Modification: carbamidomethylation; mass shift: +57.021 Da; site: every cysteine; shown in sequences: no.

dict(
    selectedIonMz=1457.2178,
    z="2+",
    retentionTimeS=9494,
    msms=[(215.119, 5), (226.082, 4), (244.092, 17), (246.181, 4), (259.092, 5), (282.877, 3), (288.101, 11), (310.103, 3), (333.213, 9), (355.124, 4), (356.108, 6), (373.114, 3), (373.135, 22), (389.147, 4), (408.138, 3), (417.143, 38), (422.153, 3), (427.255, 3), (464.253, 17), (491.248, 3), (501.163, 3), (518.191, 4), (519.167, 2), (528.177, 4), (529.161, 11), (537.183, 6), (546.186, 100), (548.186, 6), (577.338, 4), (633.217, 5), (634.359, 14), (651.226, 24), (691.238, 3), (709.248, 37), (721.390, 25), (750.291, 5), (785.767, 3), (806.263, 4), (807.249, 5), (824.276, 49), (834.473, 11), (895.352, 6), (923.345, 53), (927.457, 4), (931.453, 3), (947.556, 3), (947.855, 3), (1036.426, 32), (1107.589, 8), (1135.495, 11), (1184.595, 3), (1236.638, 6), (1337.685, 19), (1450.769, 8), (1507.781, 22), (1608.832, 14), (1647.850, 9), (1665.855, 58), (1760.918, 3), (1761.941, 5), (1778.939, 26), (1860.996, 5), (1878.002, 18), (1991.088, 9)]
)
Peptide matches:
* [Acetyl]-MNEEYDVIVLGTGLTECILSGIMSVK (confidence 0.99)
Modifications: acetylation on the N-terminus
Bonds covered: 23 of 25
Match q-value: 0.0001
From protein: Rab GDP dissociation inhibitor (GDI2, A0A671WSN2)
Position in protein: 1-26
Neutral mass: 2912.421 Da
Stretches of unproven order: M1-N2, V25-K26
Annotation:
y2 +VK	246.18
y3 +S	333.21
y4 +M	464.25
y5 +I	577.34
y6 +G	634.36
y7 +S	721.39
y8 +L	834.47
y9 +I	947.56
y10 +C	1107.59
y11 +E	1236.64
y12 +T	1337.69
y13 +L	1450.77
y14 +G	1507.78
y15 +T	1608.83
y16 +G	1665.86
y17 +L	1778.94
y18 +V	1878.00
y19 +I	1991.09
b2 +[Acetyl]-MN	288.10
b3 +E	417.14
b4 +E	546.19
b5 +Y	709.25
b6 +D	824.28
b7 +V	923.35
b8 +I	1036.43
b9 +V	1135.50
y16-H2O	1647.85
y17-H2O	1760.92
b4-H2O	528.18
b4-NH3	529.16
b5-H2O	691.24
b6-H2O	806.26
b6-NH3	807.25
a3	389.15
a4	518.19
a7	895.35
internal-NE-H2O	226.08
internal-NE	244.09
internal-EE	259.09
internal-NEE-H2O	355.12
internal-NEE	373.14
internal-EYD	408.14
internal-EEY	422.15
internal-DVIV	427.26
internal-YDVI	491.25
internal-EEYD	537.18

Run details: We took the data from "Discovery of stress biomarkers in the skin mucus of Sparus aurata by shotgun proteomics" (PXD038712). Taxon: Sparus aurata. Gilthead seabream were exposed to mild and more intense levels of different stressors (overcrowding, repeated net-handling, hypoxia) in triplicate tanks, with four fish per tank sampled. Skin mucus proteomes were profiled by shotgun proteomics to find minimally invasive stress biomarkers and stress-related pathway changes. Sample conditions: material: skin mucus; treatment: hypoxia. The protein sample was treated with trypsin for digestion. Which instrument? Q Exactive.